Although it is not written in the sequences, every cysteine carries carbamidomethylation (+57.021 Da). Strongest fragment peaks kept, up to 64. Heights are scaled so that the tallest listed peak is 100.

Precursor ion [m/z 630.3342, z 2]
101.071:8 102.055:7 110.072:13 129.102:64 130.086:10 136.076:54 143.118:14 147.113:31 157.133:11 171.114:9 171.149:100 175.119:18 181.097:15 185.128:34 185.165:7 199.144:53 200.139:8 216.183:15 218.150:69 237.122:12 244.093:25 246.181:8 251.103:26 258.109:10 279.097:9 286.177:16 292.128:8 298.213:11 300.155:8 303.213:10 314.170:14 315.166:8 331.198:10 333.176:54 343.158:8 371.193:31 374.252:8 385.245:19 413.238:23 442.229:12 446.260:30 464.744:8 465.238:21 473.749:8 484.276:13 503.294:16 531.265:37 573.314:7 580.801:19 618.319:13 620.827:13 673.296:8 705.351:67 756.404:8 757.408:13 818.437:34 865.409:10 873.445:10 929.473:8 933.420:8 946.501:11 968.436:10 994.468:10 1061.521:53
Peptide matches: {"VVDQLSDEARK": "very high"}
Mods: none; Chemical formula: C52H90N16O20; Monoisotopic mass: 1258.6517 Da; Error: +1.7 ppm; Explained intensity: 51%; Bond coverage: 10 of 10; Measured neutral mass: 1258.654 Da
Annotated peaks:
101.071 Q immonium
102.055 E immonium
129.102 y1-H2O
130.086 y1-NH3
147.113 y1
171.149 a2
199.144 b2
244.093 int. DQ
286.177 a3
303.213 y2
314.170 b3
343.158 int. VDQ
374.252 y3
442.229 b4
464.744 y8-H2O(2+)
465.238 y8-NH3(2+)
473.749 y8(2+)
503.294 y4
531.265 y9(2+)
580.801 y10(2+)
618.319 y5
705.351 y6
818.437 y7
929.473 y8-NH3
946.501 y8
1061.521 y9

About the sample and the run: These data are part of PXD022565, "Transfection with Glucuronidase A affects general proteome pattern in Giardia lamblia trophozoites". The sample was sourced from Giardia duodenalis assemblage B. Digestion enzyme: trypsin. Measured on Q Exactive HF (HCD).